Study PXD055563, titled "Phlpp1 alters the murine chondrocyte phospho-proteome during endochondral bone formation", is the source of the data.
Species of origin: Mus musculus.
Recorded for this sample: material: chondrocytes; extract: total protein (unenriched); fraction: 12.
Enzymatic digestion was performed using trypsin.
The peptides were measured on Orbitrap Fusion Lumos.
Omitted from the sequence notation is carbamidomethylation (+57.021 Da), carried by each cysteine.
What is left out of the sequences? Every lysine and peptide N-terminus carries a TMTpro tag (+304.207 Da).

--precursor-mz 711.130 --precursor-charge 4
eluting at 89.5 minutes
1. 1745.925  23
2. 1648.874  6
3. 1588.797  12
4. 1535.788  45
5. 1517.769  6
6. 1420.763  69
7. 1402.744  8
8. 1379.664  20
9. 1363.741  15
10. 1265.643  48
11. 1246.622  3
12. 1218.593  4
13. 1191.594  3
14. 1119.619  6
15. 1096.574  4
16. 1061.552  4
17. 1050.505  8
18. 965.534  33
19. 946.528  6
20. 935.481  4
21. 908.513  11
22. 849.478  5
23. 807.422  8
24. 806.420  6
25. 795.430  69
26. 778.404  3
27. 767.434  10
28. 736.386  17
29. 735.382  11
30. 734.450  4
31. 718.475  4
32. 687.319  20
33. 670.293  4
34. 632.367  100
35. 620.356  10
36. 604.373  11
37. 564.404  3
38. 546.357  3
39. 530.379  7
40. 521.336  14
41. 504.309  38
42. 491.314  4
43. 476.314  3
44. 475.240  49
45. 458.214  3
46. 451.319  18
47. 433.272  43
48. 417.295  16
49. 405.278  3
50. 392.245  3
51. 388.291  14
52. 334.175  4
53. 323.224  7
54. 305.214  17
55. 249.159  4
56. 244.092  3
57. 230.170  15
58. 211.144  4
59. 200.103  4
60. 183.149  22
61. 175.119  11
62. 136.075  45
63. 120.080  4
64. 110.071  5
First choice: QAQYLGMPIN(+0.98)GPFKPDHYR
Probability correct: 99%
Modifications: deamidation on N10
Monoisotopic mass: 2840.4929 Da
Intensity explained: 71%
Cleavages seen: 15 of 18
Measured neutral mass: 2840.491 Da
Matched peaks:
1. 1745.925  23 (y12)
2. 1648.874  6 (y11)
3. 1588.797  12 (?)
4. 1535.788  45 (y10)
5. 1517.769  6 (y10-H2O)
6. 1420.763  69 (y9)
7. 1402.744  8 (y9-H2O)
8. 1379.664  20 (?)
9. 1363.741  15 (y8)
10. 1265.643  48 (?)
11. 1246.622  3 (?)
12. 1218.593  4 (?)
13. 1191.594  3 (?)
14. 1119.619  6 (y6)
15. 1096.574  4 (b7)
16. 1061.552  4 (?)
17. 1050.505  8 (?)
18. 965.534  33 (b6)
19. 946.528  6 (?)
20. 935.481  4 (?)
21. 908.513  11 (b5)
22. 849.478  5 (?)
23. 807.422  8 (?)
24. 806.420  6 (?)
25. 795.430  69 (b4)
26. 778.404  3 (b4-NH3)
27. 767.434  10 (a4)
28. 736.386  17 (?)
29. 735.382  11 (?)
30. 734.450  4 (int. GPFK)
31. 718.475  4 (?)
32. 687.319  20 (y5)
33. 670.293  4 (y5-NH3)
34. 632.367  100 (b3)
35. 620.356  10 (?)
36. 604.373  11 (a3)
37. 564.404  3 (?)
38. 546.357  3 (?)
39. 530.379  7 (?)
40. 521.336  14 (?)
41. 504.309  38 (b2)
42. 491.314  4 (?)
43. 476.314  3 (a2)
44. 475.240  49 (y3)
45. 458.214  3 (y3-NH3)
46. 451.319  18 (?)
47. 433.272  43 (b1)
48. 417.295  16 (?)
49. 405.278  3 (a1)
50. 392.245  3 (?)
51. 388.291  14 (?)
52. 334.175  4 (int. YLG)
53. 323.224  7 (?)
54. 305.214  17 (cleaved tag)
55. 249.159  4 (?)
56. 244.092  3 (?)
57. 230.170  15 (?)
58. 211.144  4 (int. PI)
59. 200.103  4 (int. AQ)
60. 183.149  22 (int. PI-CO)
61. 175.119  11 (y1)
62. 136.075  45 (imm. Y)
63. 120.080  4 (imm. F)
64. 110.071  5 (imm. H)